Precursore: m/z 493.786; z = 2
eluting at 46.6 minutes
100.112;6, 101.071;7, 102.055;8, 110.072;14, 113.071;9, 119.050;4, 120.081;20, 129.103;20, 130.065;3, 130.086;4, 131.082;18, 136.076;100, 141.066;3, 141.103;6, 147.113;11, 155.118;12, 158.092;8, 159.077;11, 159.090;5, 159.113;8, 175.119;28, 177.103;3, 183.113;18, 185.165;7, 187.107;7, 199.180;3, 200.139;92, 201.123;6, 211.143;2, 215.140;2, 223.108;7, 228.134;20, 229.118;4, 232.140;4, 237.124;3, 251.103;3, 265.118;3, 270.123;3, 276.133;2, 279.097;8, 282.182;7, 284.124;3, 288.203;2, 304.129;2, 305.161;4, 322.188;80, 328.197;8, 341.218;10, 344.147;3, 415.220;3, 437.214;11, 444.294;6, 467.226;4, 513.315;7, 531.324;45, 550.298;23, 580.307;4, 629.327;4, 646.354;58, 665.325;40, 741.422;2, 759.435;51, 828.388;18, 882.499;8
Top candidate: (+57.02)-VALDLATAR, probability 0.70
Measured neutral mass: 985.557 Da
Identified fragments: a1+ (129.103), y1-NH3+ (158.092), y1+ (175.119), a2+ (200.139), b2+ (228.134), b3+ (341.218), y5-H2O+ (513.315), y5+ (531.324), y6-NH3+ (629.327), y6+ (646.354), y7+ (759.435)

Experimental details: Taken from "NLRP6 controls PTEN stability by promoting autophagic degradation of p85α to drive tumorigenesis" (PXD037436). The biological material was derived from Homo sapiens. The study examines how NLRP6 regulates PTEN stability through autophagic degradation of p85α. NLRP6-neighbouring proteins were identified by APEX2 proximity labelling with streptavidin enrichment. Ubiquitination of p85α was detected by anti-Flag immunoprecipitation of Flag-tagged p85α followed by GeLC-MS/MS. The single run provided is the p85α ubiquitination analysis. Sample conditions: treatment: Flag-p85α plasmid transfection; extract: anti-Flag immunoprecipitation, SDS-PAGE in-gel digest. The digesting enzyme was trypsin. Fragmentation was carried out by HCD, with Q Exactive as the instrument.